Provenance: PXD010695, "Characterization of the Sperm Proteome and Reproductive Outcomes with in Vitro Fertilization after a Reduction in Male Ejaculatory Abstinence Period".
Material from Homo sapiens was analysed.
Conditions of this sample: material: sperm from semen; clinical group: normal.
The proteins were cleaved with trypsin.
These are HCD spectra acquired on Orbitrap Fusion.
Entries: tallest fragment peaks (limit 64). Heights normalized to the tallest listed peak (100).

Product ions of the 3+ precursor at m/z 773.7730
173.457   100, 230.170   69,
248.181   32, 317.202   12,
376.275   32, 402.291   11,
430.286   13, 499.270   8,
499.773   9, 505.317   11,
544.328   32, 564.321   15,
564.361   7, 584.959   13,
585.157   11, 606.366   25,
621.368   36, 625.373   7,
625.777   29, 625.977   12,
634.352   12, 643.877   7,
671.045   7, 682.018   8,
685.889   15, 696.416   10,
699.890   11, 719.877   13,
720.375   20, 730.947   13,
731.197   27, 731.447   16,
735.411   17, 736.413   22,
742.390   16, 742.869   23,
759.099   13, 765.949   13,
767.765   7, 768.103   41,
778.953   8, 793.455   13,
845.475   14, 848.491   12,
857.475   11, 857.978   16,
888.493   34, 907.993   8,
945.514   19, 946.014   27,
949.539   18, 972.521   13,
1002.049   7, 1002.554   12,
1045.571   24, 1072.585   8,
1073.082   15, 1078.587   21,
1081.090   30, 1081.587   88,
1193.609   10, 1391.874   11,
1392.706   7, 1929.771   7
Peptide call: (tmt)-K(tmt)FFEM(ox)VNTITEEK(tmt)
Chance of being right: 90%
Modified residues: a TMT 6/10/11-plex tag on the N-terminus, a TMT 6/10/11-plex tag on K1, oxidation on M5 and a TMT 6/10/11-plex tag on K13 | Elemental formula: C97[13C]12H174N19[15N]3O30S | Calculated monoisotopic mass: 2318.2801 Da | Precursor error: +7.4 ppm | Share of listed intensity explained: 27% | Cleavages seen: 7 of 12 | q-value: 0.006 | Taxon: Homo sapiens | Stretches of unproven order: K1-F3, E4-N7
Labelled peaks: tag ion at 230.170, prec-NH3(3+) at 768.103, y1 at 376.275, y7-H2O at 1045.571, b8(2+) at 736.413, y10(2+) iso1 at 720.375, y6 at 949.539, y4 at 735.411, b7(2+) at 685.889, b12(2+) at 972.521, y10(2+) at 719.877, y3 at 634.352, y5 at 848.491, y2 at 505.317, b11(2+) at 907.993, prec-H2O(3+) at 767.765